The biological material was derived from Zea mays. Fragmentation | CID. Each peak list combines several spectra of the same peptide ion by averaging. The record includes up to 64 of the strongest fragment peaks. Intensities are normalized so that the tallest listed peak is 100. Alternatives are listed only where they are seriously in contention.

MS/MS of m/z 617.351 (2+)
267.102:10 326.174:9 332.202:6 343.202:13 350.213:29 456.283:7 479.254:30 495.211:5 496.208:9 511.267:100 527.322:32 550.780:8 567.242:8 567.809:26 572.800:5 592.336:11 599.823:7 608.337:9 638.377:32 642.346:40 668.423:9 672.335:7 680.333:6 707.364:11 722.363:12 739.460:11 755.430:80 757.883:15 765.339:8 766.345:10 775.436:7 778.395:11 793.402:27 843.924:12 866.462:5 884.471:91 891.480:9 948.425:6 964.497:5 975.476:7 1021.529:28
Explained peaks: 343.202: y3 +PAR, 456.283: y4 +L, 527.322: y5 +A, 642.346: y6 +D, 755.430: y7 +L, 884.471: y8 +E, 1021.529: y9 +H, 511.267: y9^2, 567.809: y10^2 +L, 350.213: b3 +VLH, 479.254: b4 +E, 592.336: b5 +L, 707.364: b6 +D, 778.395: b7 +A, 891.480: b8 +L, 326.174: y3-NH3, 866.462: y8-H2O, 332.202: b3-H2O, 608.337: precursor-H2O^2, 267.102: internal-HE, 495.211: internal-HELD
First choice: VLHELDALPAR (0.99)
Chemical formula: C55H92N16O16 | Theoretical neutral mass: 1232.6877 Da | Explained intensity: 73% | Bond coverage: 8 of 10 | Order taken from the database: P9-R11